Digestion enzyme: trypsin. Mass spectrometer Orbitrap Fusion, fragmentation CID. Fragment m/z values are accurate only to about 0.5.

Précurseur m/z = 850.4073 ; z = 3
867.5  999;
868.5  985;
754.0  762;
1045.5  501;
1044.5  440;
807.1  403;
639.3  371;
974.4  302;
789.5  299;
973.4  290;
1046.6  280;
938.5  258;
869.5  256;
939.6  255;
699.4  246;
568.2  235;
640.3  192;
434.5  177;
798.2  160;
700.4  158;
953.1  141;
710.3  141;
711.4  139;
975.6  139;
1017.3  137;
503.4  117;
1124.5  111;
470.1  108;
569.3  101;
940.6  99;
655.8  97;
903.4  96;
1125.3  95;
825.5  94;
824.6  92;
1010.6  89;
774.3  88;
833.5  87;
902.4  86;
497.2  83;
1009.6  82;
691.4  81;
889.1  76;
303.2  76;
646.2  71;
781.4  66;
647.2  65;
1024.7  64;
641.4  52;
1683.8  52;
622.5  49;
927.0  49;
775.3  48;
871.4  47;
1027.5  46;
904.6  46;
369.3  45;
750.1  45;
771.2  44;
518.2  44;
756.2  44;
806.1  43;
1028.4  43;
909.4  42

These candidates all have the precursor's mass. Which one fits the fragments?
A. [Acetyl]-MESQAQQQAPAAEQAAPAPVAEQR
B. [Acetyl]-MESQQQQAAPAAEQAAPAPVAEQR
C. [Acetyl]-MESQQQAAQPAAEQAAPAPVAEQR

Option: B; peptide: [Acetyl]-MESQQQQAAPAAEQAAPAPVAEQR.

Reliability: 0.99
Identified fragments: y8^2 (434.5) | y4 (503.4) | b4 (518.2) | b5 (646.2) | y6 (699.4) | b6 (774.3) | b6 13C (775.3) | y17^2 (824.6) | y8 (867.5) | b7 (902.4) | y9 (938.5) | b8 (973.4) | b19^2 (974.4) | y10 (1009.6) | b9-NH3 (1027.5) | b9 (1044.5)